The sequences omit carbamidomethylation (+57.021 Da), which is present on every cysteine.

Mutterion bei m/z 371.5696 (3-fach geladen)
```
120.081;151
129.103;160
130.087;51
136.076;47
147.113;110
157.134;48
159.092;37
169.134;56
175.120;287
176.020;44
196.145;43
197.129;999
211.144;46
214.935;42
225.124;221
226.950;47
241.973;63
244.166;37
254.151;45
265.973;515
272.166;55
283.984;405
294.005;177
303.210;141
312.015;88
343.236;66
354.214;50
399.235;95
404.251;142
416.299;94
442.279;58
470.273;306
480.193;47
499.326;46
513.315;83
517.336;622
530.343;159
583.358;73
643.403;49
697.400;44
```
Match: REIALNIKR
Certainty: 99%
Precursor error: +3.9 ppm
Intensity explained: 20%
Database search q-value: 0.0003
Neutral mass: 1111.687 Da
Order taken from the database: R1-I3, I7-K8
Labelled peaks: b(4)+ at 470.273, y(1)+ at 175.120, y(4)+ at 530.343, b(3)+ at 399.235, y(3)+ at 416.299, y(4)-NH3+ at 513.315, b(5)+ at 583.358, a(4)+ at 442.279, b(6)+ at 697.400

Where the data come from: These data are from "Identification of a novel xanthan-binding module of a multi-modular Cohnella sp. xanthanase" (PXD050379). The sample was prepared from Cohnella sp. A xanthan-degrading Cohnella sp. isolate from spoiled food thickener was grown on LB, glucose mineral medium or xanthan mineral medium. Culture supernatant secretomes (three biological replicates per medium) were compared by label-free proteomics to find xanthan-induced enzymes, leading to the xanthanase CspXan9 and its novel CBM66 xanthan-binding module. Experimental condition: strain: 56 VKM B-36720; genome: JAZDQE000000000; material: culture supernatant (secretome); extract: in-gel tryptic digest. Protein digestion was performed with trypsin. Spectra were recorded on Q Exactive HF using HCD fragmentation.